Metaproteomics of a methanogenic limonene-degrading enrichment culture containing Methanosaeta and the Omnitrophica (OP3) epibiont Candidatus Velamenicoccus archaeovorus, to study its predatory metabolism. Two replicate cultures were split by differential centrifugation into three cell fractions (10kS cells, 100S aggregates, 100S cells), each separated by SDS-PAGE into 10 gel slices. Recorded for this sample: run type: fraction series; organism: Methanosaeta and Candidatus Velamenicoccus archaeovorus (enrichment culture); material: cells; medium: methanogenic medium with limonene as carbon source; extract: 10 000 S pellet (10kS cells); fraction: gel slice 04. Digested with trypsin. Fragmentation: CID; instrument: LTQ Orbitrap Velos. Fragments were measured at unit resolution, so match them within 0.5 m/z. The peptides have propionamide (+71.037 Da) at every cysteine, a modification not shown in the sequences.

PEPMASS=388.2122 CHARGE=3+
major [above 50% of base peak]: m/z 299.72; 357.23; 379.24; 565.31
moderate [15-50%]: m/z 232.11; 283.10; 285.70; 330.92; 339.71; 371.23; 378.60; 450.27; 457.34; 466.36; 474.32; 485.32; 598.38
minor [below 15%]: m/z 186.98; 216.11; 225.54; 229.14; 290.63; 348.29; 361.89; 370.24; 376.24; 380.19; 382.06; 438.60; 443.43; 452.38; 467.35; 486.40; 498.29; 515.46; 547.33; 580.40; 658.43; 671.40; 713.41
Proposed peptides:
  SKTPALDAFGR (confident)
Modifications: none; Formula: C51H83N15O16; Theoretical neutral mass: 1161.6142 Da; Explained intensity: 68%; Bonds covered: 6 of 10; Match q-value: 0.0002; Precursor neutral mass: 1161.615 Da; Order not shown by the fragments: S1-K2, T3-A5, G10-R11
Ions assigned: b2 (216.11); y2 (232.11); y5^2+ (283.10); b6^2+ (299.72); y6^2+ (339.71); b7-18^2+ (348.29); b7^2+ (357.23); y3 (379.24); y3 M+1 (380.19); y4 (450.27); b9^2+ (466.36); y9^2+ (474.32); b5 (485.32); b5 M+1 (486.40); y5-18 (547.33); y5 (565.31); b6-18 (580.40); b6 (598.38); b7 (713.41)